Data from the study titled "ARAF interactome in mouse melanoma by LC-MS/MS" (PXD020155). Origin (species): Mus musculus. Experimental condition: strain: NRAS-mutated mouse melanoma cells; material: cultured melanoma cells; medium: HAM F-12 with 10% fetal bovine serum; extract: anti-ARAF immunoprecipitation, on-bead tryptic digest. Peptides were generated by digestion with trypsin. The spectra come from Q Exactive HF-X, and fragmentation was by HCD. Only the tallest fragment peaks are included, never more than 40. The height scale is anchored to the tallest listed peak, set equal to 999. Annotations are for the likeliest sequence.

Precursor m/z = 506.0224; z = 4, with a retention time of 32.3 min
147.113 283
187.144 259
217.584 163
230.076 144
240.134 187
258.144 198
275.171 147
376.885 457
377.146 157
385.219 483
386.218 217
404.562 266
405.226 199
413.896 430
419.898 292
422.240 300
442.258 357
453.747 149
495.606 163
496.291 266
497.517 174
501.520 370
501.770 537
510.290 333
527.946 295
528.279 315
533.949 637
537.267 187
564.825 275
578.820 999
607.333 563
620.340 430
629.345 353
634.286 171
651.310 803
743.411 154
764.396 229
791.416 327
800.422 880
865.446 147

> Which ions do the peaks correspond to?
147.113 [y1 +K] | 275.171 [y2 +Q] | 422.240 [y3 +F] | 537.267 [y4 +D] | 651.310 [y5 +N] | 764.396 [y6 +L] | 865.446 [y7 +T] | 385.219 [b6 2+] | 453.747 [b7 2+ +H] | 510.290 [b8 2+ +L] | 578.820 [b9 2+ +H] | 386.218 [b9 3+] | 629.345 [b10 2+ +T] | 419.898 [b10 3+] | 495.606 [b12 3+ +LN] | 800.422 [b13 2+ +D] | 533.949 [b13 3+] | 258.144 [y2-NH3] | 634.286 [y5-NH3] | 620.340 [b10-H2O 2+] | 791.416 [b13-H2O 2+] | 501.520 [p-H2O 4+] | 501.770 [p-NH3 4+] | 230.076 [int(ND)] | 377.146 [int(NDF)]

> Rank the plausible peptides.
VEIRRDHLHTLNDFQK (prob. 99%)

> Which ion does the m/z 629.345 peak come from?
The signal at m/z 629.345 is annotated b10 2+: the first 10 residues (VEIRRDHLHT), charge 2+.

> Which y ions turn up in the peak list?
y1, y2, y3, y4, y5, y6 and y7.